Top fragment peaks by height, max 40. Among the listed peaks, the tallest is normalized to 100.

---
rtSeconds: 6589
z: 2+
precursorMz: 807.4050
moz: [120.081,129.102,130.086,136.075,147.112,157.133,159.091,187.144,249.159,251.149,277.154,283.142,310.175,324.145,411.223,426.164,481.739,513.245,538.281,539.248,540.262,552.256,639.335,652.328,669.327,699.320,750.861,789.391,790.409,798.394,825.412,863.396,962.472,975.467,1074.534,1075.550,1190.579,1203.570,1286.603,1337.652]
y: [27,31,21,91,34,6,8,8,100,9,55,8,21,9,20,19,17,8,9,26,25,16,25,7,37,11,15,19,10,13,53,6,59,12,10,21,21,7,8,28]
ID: LYFDIHWVETYK (prob. 0.99)
Mods: none
Elemental formula: C80H108N16O20
Precursor mass error: +1.8 ppm
Share of listed intensity explained: 95%
Backbone bonds with an ion: 11 of 11
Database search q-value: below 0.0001
Order not fixed by the main ion series: none
Matched peaks: 249.159 = a2; 136.075 = Imm-Y; 962.472 = y7; 277.154 = b2; 825.412 = y6; 669.327 = y10 2+; 147.112 = y1; 129.102 = y1-H2O; 1337.652 = y10; 120.081 = Imm-F; 539.248 = b4; 540.262 = y4; 639.335 = y5; 1190.579 = y9; 310.175 = y2; 1075.550 = y8; 130.086 = y1-NH3; 411.223 = y3; 789.391 = b6; 426.164 = int YFD; 481.739 = y7 2+; 552.256 = int DIHW; 750.861 = y11 2+; 798.394 = p-H2O 2+; 975.467 = b7; 1074.534 = b8; 324.145 = int HW; 538.281 = y8 2+; 251.149 = int IH; 1286.603 = b10-H2O; 513.245 = int FDIH; 159.091 = Imm-W; 652.328 = b5; 1203.570 = b9

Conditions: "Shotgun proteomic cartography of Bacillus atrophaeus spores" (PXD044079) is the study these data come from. Species: Bacillus atrophaeus ATCC 9372. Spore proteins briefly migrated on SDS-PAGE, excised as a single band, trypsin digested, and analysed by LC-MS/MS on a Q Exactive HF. Recorded for this sample: strain: ATCC 9372; material: spores; extract: SDS-PAGE single band, trypsin digest. The protease here was trypsin. The measurements were made on Q Exactive HF.